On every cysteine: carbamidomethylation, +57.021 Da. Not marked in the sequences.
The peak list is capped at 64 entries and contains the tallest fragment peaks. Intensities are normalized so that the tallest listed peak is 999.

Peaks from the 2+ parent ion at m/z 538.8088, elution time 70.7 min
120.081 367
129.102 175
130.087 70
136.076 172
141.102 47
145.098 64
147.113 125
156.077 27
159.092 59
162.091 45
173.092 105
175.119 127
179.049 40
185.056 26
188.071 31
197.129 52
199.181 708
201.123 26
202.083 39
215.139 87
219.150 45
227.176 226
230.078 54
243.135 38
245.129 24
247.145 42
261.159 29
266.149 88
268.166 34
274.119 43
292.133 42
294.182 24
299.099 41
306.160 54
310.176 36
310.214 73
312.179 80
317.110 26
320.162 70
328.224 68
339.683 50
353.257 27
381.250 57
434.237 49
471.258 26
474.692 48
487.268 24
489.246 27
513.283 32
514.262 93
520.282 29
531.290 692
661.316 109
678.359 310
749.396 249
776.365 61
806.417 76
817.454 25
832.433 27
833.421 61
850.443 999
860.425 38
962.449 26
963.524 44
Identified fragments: {"120.081": "Imm-F", "145.098": "int TA-CO", "173.092": "int TA", "175.119": "y1", "197.129": "int IT-H2O", "199.181": "a2", "215.139": "int IT", "227.176": "b2", "245.129": "int FP", "266.149": "y5++", "310.214": "b3-H2O", "320.162": "int TAF", "328.224": "b3", "339.683": "y6++", "381.250": "b4-H2O", "434.237": "y4", "513.283": "y5-H2O", "514.262": "y5-NH3", "531.290": "y5", "678.359": "y6", "749.396": "y7", "832.433": "y8-H2O", "833.421": "y8-NH3", "850.443": "y8", "963.524": "y9"}
Assignment: LITAFPTTGR
Match probability: 99%
Formula: C49H81N13O14; Precursor mass error: +0.4 ppm; Explained intensity: 70%; Cleavages seen: 7 of 9; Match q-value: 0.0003; Neutral mass: 1075.603 Da; Order not shown by the fragments: T7-G9

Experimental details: Species of origin: Bombyx mori. Conditions of this sample: material: whole animal; time: pupa, day 3 post-pupation; stage: pupa. Digestion of the proteins employed trypsin. Recorded with HCD fragmentation (instrument: Orbitrap Exploris 480).